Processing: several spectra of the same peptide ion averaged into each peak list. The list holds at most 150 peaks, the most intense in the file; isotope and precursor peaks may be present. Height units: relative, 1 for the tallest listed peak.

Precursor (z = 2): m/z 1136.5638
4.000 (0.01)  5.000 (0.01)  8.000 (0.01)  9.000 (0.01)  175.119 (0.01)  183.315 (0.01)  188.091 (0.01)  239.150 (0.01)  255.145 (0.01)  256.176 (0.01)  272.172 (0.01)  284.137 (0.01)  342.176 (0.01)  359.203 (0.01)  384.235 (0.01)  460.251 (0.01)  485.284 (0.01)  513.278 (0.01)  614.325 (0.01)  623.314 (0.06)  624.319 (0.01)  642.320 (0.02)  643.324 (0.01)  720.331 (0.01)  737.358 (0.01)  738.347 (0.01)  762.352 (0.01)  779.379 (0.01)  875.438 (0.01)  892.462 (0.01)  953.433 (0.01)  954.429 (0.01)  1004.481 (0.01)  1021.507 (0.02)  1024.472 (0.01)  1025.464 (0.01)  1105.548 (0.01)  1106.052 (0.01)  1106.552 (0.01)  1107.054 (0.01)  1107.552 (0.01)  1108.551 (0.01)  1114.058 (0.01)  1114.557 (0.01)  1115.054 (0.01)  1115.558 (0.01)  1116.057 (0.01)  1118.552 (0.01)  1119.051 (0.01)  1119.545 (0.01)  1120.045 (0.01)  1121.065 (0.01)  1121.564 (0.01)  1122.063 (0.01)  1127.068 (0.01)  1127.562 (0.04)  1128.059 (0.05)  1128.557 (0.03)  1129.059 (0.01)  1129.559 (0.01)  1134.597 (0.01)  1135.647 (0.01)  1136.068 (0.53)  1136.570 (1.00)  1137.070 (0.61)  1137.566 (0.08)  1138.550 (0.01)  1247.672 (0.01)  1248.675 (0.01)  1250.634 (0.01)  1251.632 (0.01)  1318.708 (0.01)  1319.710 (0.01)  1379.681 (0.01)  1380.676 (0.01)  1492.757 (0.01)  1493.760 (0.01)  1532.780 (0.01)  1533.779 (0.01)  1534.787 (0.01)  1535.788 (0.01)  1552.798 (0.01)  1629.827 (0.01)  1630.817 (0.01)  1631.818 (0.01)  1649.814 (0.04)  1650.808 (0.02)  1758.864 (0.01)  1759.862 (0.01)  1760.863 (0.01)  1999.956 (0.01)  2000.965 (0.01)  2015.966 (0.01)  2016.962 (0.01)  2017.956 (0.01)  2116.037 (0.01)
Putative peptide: VRQEEHIELIASEN(deam)YTSPR
Probability correct: 99%
Modifications: deamidation on N14; Formula: C97H154N28O35; Monoisotopic mass: 2271.1131 Da; Intensity explained: 74%; Protein match: Serine hydroxymethyltransferase (glyA, P0A825); Protein positions: 24-42; Order taken from the database: V1-R2, S12-E13
Fragment assignments: 175.119 (y1) | 239.150 (b2-NH3) | 255.145 (y2-NH3) | 256.176 (b2) | 272.172 (y2) | 342.176 (y3-NH3) | 359.203 (y3) | 384.235 (b3) | 460.251 (y4) | 485.284 (a4) | 513.278 (b4) | 614.325 (a5) | 623.314 (y5) | 624.319 (y5 M+1) | 642.320 (b5) | 643.324 (b5 M+1) | 720.331 (y6-H2O) | 738.347 (y6) | 762.352 (b6-NH3) | 779.379 (b6) | 875.438 (b7-NH3) | 892.462 (b7) | 1004.481 (b8-NH3) | 1021.507 (b8) | 1127.562 (p-H2O++) | 1128.059 (p-H2O++ M+1) | 1128.557 (p-H2O++ M+2) | 1129.059 (p-H2O++ M+3) | 1134.597 (b9) | 1136.570 (p++) | 1137.070 (p++ M+1) | 1137.566 (p++ M+2) | 1247.672 (b10) | 1248.675 (b10 M+1) | 1318.708 (b11) | 1319.710 (b11 M+1) | 1380.676 (y12) | 1534.787 (b13) | 1535.788 (b13 M+1) | 1630.817 (y14) | 1631.818 (y14 M+1) | 1649.814 (b14) | 1650.808 (b14 M+1) | 2016.962 (y17) | 2017.956 (y17 M+1)

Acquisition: The sample was sourced from Escherichia coli. Fragmentation was carried out by HCD.